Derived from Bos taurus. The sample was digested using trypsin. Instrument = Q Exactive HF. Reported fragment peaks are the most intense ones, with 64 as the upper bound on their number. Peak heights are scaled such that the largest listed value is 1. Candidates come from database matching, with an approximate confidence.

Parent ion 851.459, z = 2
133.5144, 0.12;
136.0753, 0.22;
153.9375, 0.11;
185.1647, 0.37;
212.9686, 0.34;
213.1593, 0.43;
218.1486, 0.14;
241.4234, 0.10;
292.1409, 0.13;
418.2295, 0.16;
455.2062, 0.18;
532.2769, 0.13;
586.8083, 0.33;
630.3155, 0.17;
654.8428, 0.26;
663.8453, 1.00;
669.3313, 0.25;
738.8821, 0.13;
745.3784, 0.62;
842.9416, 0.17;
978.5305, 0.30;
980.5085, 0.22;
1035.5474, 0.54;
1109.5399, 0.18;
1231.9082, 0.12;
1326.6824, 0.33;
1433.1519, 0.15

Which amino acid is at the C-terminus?
That is lysine (K).

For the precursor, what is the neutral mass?
A neutral mass of 1700.903 Da follows from (m/z − 1.00728) × 2.

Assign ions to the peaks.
{"Imm-Y": 136.08, "a2": 185.16, "b2": 213.16, "y2": 218.15, "PGH internal": 292.14, "y4": 418.23, "y5": 532.28, "y11++": 586.81, "y13-H2O++": 654.84, "y13++": 663.85, "y6": 669.33, "y14++": 745.38, "p-NH3++": 842.94, "y9": 978.53, "y10": 1035.55, "y13": 1326.68}

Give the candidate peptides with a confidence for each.
VIYPGHGPVIHNAEAK
Match probability: 99%

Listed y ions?
y2, y4, y5, y6, y9, y10, y11, y13 and y14.

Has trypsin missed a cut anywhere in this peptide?
It has none.